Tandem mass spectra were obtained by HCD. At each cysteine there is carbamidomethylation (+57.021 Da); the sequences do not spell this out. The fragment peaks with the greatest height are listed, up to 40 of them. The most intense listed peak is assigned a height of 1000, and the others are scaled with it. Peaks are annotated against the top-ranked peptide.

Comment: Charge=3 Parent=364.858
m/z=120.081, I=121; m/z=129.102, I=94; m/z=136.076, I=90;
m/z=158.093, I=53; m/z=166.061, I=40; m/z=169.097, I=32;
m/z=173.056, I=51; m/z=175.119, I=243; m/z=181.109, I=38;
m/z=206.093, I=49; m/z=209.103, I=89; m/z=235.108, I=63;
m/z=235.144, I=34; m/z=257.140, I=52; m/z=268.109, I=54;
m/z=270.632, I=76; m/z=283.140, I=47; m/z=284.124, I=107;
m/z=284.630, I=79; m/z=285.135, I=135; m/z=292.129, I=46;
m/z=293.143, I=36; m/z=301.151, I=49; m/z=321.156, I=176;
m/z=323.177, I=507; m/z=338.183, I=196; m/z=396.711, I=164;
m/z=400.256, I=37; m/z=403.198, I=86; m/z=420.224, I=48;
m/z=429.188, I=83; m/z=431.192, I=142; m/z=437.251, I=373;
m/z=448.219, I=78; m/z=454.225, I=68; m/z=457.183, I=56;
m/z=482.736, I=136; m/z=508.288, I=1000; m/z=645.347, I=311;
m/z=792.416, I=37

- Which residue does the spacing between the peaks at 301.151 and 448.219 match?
  The two peaks differ by 147.068; this matches phenylalanine (F), residue mass 147.068.

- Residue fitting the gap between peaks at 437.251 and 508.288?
  That is a gap of 71.037, so it matches alanine (A) (residue mass 71.037).

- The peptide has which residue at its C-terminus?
  R, that is, arginine.

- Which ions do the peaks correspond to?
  {"175.119": "y1", "338.183": "y2", "437.251": "y3", "508.288": "y4", "645.347": "y5", "323.177": "y5^2", "792.416": "y6", "396.711": "y6^2", "454.225": "y7^2", "482.736": "y8^2", "301.151": "b3", "448.219": "b4", "293.143": "b5^2", "158.093": "y1-NH3", "321.156": "y2-NH3", "420.224": "y3-NH3", "169.097": "b2-NH3", "283.140": "b3-H2O", "284.124": "b3-NH3", "431.192": "b4-NH3", "284.630": "b5-NH3^2", "173.056": "internal-GN(+0.98)", "181.109": "internal-HA-CO", "209.103": "internal-HA", "257.140": "internal-FH-CO", "285.135": "internal-FH", "457.183": "internal-GN(+0.98)FH", "120.081": "immonium F", "136.076": "immonium Y"}

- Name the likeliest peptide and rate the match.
  KGN(+0.98)FHAVYR
Estimated probability: 99%

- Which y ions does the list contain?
  y1, y2, y3, y4, y5, y6, y7 and y8.

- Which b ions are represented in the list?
  b3, b4 and b5.

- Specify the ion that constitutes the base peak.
  At m/z 508.288: y4, corresponding to the last 4 residues (AVYR), charge 1+.